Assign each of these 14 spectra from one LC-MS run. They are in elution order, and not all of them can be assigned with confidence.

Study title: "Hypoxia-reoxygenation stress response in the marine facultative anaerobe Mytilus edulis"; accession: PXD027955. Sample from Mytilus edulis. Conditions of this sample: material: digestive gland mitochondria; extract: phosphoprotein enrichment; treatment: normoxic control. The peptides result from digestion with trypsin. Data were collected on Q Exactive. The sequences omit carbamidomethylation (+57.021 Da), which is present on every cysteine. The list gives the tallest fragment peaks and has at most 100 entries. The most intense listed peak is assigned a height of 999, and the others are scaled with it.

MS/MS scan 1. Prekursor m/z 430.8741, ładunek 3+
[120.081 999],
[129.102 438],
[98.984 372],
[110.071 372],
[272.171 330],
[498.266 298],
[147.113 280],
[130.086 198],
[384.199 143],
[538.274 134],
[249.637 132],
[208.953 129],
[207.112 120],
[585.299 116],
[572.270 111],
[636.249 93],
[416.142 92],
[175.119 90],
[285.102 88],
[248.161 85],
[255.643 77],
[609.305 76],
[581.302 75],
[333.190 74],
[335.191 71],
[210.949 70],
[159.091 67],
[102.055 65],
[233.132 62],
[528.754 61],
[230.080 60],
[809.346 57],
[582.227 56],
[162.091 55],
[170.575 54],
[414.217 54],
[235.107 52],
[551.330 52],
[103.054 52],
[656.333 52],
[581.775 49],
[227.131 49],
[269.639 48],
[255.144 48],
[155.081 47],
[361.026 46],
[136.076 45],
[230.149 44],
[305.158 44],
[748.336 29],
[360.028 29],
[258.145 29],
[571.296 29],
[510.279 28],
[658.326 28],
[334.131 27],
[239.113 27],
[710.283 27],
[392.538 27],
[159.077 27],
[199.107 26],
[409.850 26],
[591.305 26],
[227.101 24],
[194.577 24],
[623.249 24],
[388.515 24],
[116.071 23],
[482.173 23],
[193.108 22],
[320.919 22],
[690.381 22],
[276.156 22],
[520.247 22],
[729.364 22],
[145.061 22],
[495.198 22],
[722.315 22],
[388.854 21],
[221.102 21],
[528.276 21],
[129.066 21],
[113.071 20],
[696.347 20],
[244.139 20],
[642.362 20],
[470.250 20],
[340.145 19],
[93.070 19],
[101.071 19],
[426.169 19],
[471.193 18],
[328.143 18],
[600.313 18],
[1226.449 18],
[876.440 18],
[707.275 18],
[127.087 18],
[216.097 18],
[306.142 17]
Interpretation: FSGGDHQQVSTK (90%)
Fragment assignments:
imm Q 101.071
imm H 110.071
y2-NH3(2+) 116.071
imm F 120.081
y1-H2O 129.102
y1-NH3 130.086
y1 147.113
a2 207.112
y2-H2O 230.149
b2 235.107
y2 248.161
y3 335.191
y7(2+) 414.217
y10-NH3(2+) 520.247
y10(2+) 528.754
y11(2+) 572.270
y6 690.381

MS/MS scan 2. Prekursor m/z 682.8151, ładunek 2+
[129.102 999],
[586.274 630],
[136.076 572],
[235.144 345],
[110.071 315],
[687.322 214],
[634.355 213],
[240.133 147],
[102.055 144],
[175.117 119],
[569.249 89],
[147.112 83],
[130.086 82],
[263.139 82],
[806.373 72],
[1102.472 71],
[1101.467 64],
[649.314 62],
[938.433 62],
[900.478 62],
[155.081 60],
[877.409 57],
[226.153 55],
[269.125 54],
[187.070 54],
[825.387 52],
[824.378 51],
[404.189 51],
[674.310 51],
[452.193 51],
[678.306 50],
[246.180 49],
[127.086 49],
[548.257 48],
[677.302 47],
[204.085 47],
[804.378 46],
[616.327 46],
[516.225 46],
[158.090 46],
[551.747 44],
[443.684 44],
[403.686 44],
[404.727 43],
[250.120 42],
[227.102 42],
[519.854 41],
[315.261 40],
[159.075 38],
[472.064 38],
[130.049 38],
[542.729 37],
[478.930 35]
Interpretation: unassigned

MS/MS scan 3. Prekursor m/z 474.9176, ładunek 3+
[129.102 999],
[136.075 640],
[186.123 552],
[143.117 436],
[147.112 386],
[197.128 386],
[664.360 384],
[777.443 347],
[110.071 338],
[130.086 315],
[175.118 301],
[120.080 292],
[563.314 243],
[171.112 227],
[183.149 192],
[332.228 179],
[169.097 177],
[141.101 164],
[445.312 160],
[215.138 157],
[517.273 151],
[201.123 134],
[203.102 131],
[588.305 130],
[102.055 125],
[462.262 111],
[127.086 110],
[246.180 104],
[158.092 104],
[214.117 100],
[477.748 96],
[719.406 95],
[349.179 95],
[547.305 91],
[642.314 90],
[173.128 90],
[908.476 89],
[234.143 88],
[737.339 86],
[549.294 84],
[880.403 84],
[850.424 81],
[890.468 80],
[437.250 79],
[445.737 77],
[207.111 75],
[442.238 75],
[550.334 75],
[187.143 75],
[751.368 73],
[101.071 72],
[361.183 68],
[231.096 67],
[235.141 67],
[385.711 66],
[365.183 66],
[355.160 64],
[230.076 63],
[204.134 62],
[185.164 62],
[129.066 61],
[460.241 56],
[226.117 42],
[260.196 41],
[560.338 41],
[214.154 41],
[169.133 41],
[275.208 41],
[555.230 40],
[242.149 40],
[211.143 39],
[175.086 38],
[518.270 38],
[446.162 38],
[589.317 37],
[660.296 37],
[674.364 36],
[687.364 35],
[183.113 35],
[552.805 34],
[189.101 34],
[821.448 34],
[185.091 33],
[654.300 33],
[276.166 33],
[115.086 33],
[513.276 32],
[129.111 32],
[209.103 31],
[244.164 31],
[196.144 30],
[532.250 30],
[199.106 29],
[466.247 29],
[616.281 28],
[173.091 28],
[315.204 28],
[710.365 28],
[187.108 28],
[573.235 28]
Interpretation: no confident match

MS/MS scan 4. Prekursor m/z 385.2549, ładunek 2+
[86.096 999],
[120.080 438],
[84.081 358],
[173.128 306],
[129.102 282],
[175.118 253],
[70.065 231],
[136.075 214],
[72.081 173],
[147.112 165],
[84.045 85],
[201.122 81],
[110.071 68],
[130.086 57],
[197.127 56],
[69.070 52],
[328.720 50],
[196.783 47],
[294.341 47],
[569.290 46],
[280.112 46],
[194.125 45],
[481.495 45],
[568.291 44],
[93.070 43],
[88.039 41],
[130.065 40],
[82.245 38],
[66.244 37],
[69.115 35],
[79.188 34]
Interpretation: no confident match

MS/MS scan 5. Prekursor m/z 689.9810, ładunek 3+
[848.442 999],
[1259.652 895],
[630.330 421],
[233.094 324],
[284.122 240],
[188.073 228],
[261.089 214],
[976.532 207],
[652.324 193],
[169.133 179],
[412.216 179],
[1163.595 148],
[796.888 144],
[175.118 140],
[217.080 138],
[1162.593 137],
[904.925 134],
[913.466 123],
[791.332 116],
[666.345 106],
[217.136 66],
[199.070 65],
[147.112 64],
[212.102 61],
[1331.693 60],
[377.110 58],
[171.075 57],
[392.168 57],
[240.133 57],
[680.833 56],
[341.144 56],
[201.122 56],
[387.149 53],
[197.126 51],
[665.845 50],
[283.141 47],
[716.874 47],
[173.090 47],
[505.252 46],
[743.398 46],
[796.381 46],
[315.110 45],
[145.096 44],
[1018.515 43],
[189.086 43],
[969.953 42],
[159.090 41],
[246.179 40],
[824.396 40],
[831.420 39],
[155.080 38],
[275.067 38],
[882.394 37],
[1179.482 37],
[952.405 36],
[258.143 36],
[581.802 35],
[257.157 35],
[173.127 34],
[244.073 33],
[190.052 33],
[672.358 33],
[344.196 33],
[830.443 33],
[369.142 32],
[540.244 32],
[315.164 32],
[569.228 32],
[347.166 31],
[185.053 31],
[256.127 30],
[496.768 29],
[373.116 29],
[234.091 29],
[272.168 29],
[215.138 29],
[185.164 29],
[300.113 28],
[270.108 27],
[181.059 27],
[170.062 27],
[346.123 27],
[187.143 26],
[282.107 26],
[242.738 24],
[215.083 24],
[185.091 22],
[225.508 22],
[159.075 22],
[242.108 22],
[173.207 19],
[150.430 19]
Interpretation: not identified

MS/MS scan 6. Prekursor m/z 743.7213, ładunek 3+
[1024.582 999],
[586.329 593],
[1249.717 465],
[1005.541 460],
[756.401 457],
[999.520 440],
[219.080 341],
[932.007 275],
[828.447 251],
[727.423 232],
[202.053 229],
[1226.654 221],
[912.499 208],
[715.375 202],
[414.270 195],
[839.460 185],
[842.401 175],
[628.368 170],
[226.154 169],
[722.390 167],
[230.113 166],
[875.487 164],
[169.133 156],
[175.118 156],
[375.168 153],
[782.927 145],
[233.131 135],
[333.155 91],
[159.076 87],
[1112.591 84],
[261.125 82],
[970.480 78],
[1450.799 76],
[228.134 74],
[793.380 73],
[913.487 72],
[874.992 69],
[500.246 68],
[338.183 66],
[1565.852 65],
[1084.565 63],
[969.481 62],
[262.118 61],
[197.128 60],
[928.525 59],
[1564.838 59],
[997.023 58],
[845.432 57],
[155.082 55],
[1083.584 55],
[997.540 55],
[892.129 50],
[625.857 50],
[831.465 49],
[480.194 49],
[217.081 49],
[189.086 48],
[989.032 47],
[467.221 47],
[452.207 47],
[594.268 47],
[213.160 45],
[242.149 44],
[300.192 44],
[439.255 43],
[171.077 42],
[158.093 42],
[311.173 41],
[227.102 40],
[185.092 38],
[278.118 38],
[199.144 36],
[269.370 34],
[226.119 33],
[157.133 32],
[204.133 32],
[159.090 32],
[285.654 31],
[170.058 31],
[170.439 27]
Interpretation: unassigned

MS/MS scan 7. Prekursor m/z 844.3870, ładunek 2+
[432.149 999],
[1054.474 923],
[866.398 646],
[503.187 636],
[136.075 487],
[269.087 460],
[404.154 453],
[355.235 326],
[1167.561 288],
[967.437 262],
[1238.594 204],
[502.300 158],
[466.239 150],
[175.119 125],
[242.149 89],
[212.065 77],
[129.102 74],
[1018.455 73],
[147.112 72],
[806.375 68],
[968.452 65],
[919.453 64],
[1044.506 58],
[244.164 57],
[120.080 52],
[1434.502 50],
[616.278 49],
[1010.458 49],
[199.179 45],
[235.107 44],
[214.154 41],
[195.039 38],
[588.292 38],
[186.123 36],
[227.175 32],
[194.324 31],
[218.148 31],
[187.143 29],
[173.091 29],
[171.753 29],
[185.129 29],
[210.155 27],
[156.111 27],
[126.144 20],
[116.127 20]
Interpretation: no peptide assigned
Some peaks fit a peptide that may have been co-isolated: NNGYAISTPTSDQYR (2+), giving y1 175.119, y3 466.239, y7 866.398, y9 1054.474, y10 1167.561, y11 1238.594

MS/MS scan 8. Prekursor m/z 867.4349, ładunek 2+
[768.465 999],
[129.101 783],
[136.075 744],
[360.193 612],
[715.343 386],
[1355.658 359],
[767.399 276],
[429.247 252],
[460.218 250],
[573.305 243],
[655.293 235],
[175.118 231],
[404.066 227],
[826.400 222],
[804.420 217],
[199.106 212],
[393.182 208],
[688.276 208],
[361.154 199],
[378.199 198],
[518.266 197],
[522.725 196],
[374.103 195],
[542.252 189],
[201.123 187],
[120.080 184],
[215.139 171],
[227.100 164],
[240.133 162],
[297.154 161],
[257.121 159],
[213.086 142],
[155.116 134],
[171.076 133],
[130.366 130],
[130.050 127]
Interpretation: TLMNICERVVVEDR (75%); alternatively none of these (25%)
Fragment assignments:
y1 175.118
b2 215.139
b4 460.218
b5 573.305

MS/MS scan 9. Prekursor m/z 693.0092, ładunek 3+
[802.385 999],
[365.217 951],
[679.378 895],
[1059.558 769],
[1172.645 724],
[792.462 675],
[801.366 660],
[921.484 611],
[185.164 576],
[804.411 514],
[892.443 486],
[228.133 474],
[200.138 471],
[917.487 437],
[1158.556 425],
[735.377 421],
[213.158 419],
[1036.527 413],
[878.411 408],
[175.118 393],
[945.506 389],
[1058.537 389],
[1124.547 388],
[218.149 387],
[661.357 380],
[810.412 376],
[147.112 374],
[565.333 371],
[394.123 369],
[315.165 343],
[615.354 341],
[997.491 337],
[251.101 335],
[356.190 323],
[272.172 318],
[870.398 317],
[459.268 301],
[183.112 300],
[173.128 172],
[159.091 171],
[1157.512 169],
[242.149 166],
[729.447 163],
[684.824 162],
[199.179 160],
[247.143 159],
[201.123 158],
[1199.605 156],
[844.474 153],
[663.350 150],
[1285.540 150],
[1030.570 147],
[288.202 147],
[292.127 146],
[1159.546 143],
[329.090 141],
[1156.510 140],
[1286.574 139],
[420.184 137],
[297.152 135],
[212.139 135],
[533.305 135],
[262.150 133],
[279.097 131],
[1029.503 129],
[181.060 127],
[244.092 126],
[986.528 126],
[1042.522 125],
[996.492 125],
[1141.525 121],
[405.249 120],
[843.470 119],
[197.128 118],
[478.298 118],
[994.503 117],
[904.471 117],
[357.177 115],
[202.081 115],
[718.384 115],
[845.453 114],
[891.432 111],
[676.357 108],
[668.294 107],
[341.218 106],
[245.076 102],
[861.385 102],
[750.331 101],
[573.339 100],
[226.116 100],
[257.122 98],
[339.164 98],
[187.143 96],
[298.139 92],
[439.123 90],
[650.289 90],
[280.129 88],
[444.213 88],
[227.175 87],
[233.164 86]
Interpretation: no peptide assigned

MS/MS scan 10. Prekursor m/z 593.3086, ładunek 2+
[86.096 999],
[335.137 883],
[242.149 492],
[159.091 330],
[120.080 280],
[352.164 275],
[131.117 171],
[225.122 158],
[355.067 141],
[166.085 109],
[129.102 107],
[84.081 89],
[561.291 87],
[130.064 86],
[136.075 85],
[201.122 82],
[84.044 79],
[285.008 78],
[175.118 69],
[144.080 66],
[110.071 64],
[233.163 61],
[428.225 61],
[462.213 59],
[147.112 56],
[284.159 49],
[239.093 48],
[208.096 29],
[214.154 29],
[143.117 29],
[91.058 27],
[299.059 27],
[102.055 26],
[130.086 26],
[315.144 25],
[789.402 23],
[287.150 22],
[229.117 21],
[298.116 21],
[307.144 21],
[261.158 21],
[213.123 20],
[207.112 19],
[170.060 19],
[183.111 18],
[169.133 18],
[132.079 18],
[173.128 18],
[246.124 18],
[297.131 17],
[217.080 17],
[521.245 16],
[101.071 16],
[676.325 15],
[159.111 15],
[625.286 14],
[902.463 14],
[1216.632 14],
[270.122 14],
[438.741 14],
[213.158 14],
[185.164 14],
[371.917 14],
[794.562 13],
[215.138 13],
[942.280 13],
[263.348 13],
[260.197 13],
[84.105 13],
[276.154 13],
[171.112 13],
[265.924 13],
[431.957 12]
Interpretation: unknown

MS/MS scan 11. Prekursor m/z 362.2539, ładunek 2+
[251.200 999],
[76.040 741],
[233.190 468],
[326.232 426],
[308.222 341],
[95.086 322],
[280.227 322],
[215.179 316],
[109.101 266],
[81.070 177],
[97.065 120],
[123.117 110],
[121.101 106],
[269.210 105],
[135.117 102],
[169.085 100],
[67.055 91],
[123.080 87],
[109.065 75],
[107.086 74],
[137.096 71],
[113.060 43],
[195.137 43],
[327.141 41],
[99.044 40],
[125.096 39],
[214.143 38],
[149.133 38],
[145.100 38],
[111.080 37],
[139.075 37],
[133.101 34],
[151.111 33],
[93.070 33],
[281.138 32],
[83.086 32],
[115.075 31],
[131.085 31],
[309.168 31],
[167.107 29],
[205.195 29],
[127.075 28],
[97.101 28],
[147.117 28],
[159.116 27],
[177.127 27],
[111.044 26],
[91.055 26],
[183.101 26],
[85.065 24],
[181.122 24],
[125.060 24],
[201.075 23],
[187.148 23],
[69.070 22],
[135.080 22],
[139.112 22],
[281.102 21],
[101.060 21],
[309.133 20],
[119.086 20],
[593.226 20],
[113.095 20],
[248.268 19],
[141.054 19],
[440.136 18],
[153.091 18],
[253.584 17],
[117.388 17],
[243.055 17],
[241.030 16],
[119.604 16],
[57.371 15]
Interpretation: unassigned

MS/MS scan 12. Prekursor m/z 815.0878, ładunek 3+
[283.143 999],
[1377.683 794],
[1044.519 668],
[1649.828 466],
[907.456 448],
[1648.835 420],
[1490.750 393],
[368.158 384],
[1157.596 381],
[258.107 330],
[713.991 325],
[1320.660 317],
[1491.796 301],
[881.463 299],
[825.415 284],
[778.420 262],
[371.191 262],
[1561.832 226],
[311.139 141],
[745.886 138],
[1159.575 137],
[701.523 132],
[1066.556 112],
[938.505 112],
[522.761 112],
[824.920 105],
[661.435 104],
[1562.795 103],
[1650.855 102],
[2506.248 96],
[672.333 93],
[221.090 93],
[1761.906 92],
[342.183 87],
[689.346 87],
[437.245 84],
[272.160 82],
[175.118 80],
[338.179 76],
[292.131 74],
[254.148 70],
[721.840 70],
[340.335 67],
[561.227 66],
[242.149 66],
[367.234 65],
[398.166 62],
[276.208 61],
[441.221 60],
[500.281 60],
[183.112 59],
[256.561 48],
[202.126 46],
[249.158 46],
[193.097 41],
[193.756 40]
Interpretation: not identified

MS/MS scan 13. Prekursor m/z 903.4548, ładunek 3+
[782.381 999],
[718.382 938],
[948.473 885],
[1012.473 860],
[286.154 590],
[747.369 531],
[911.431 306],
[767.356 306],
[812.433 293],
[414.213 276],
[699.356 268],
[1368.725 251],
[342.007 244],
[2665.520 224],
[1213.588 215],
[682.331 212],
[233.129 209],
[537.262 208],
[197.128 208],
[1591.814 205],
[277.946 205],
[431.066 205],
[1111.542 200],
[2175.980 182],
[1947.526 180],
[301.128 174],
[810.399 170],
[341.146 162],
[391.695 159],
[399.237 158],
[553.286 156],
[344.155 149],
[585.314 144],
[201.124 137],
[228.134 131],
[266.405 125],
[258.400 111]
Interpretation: no reliable match

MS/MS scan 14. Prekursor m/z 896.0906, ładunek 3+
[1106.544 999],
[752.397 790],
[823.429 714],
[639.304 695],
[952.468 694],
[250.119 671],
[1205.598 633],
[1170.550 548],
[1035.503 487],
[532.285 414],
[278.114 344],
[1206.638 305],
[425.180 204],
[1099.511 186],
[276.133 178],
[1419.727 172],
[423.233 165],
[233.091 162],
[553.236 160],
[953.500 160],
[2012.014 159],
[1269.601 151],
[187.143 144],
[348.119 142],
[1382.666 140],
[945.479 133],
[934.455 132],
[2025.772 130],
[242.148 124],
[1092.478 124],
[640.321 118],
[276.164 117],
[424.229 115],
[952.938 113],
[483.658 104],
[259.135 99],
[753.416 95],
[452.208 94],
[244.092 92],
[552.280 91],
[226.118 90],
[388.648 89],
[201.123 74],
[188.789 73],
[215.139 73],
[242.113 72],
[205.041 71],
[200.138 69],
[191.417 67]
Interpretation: no peptide assigned